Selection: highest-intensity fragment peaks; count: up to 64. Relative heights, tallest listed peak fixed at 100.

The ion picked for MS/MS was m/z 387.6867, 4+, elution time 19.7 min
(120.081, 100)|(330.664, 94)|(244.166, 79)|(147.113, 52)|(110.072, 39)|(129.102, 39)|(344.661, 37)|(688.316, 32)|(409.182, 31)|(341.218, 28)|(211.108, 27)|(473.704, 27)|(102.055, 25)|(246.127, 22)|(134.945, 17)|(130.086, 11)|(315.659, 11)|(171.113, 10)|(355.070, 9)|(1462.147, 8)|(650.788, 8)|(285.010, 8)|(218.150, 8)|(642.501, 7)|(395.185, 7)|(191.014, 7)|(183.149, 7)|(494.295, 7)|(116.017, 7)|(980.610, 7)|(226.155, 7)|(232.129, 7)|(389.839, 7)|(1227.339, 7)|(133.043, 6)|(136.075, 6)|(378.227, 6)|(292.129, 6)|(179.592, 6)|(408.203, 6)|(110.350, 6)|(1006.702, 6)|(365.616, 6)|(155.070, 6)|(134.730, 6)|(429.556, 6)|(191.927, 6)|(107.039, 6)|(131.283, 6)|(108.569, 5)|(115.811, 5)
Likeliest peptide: SGRSYHEEFNPPK (99%)
PTMs: none | Precursor error: +0.8 ppm | Matched intensity: 58% | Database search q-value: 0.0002 | Protein: Adenylate kinase 2, mitochondrial (Ak2, Q9WTP6) | Location: 148-160 | Organism: Mus musculus | Precursor neutral mass: 1546.718 Da | Residues the ladder does not order: S1-H6, F9-N10
Ion assignments:
(120.081, 100) (imm. F)|(330.664, 94) (none)|(244.166, 79) (y2)|(147.113, 52) (y1)|(110.072, 39) (imm. H)|(129.102, 39) (y1-H2O)|(344.661, 37) (b6(2+))|(688.316, 32) (b6)|(409.182, 31) (b7(2+))|(341.218, 28) (y3)|(211.108, 27) (none)|(473.704, 27) (b8(2+))|(102.055, 25) (imm. E)|(246.127, 22) (none)|(134.945, 17) (none)|(130.086, 11) (y1-NH3)|(315.659, 11) (none)|(171.113, 10) (y3(2+))|(355.070, 9) (none)|(1462.147, 8) (none)|(650.788, 8) (none)|(285.010, 8) (none)|(218.150, 8) (none)|(642.501, 7) (none)|(395.185, 7) (none)|(191.014, 7) (none)|(183.149, 7) (none)|(494.295, 7) (none)|(116.017, 7) (none)|(980.610, 7) (none)|(226.155, 7) (y2-H2O)|(232.129, 7) (none)|(389.839, 7) (none)|(1227.339, 7) (none)|(133.043, 6) (none)|(136.075, 6) (imm. Y)|(378.227, 6) (none)|(292.129, 6) (none)|(179.592, 6) (none)|(408.203, 6) (none)|(110.350, 6) (none)|(1006.702, 6) (none)|(365.616, 6) (none)|(155.070, 6) (none)|(134.730, 6) (none)|(429.556, 6) (none)|(191.927, 6) (none)|(107.039, 6) (none)|(131.283, 6) (none)|(108.569, 5) (none)|(115.811, 5) (none)

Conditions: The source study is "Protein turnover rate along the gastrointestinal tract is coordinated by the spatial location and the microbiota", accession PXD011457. Sample: Mus musculus. Sample conditions: treatment: germ-free. Digested with trypsin. Note that fragmentation was by HCD.